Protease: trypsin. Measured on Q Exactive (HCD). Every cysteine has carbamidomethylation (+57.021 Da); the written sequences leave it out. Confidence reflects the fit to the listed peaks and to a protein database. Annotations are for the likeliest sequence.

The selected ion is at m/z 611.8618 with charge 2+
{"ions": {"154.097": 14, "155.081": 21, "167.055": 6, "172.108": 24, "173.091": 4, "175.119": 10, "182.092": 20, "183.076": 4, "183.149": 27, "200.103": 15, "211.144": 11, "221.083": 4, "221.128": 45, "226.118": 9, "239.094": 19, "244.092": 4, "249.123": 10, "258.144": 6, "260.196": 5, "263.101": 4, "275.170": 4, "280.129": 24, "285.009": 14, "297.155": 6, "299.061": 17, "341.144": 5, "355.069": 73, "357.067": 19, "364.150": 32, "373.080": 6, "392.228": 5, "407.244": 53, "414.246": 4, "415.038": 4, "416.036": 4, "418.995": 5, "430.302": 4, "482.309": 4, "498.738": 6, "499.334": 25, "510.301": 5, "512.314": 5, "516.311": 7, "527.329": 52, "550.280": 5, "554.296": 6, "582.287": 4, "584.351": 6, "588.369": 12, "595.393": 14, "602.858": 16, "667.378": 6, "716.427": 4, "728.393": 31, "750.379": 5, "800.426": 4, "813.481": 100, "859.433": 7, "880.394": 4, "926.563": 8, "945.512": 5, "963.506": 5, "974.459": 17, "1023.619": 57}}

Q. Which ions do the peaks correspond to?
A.
260.20	y2 +LK
430.30	y4 +GL
588.37	y6 +SA
716.43	y7 +Q
813.48	y8 +P
407.24	y8^2
926.56	y9 +L
1023.62	y10 +P
512.31	y10^2
200.10	b2 +QA
297.16	b3 +P
182.09	b2-H2O
183.08	b2-NH3
280.13	b3-NH3
392.23	b4-H2O
945.51	b10-H2O
172.11	a2
602.86	parent-H2O^2
554.30	int. PQSAGL

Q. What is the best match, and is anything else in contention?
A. QAPLPQSAGLLK
Reliability: 0.99
Other possibilities: -

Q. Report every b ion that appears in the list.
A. b2 and b3.

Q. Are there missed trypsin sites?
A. None present.

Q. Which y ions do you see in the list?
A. y2, y4, y6, y7, y8, y9 and y10.

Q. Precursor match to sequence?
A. The theoretical value, m/z 611.8613, yields a relative error of +0.8 ppm.